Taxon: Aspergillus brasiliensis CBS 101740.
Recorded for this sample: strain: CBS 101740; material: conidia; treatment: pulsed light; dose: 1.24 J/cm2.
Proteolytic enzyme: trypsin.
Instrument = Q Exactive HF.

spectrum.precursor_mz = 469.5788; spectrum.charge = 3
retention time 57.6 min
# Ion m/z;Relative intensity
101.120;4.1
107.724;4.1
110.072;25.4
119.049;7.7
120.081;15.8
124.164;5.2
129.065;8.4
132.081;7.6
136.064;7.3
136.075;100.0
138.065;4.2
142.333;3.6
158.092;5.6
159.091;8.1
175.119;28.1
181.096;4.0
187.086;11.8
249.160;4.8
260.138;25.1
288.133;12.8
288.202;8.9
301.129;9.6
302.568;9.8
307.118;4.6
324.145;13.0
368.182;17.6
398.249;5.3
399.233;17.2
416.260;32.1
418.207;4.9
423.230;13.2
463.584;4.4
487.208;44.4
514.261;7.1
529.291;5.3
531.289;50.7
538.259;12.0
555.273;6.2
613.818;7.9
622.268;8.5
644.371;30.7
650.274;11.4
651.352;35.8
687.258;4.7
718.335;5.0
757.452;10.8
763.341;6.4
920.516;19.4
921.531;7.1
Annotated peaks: [(175.119, "y1"), (288.202, "y2"), (416.260, "y3"), (531.289, "y4"), (644.371, "y5"), (757.452, "y6"), (920.516, "y7"), (529.291, "y8²⁺"), (487.208, "b3"), (650.274, "b4"), (158.092, "y1-NH3"), (398.249, "y3-H2O"), (399.233, "y3-NH3"), (514.261, "y4-NH3"), (613.818, "y9-NH3²⁺"), (301.129, "int(HY)"), (324.145, "int(WH)"), (110.072, "imm(H)"), (136.075, "imm(Y)"), (159.091, "imm(W)")]
Peptide call: YWHYLLDQIR
ID confidence: confident
Alternative assignments: none
PTMs: none; Theoretical neutral mass: 1405.7143 Da; Matched intensity: 62%; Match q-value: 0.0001; Protein: Alcohol dehydrogenase-like N-terminal domain-containing protein (ASPBRDRAFT_45633, A0A1L9UCB3); Location: 382-391; Stretches of unproven order: Y1-W2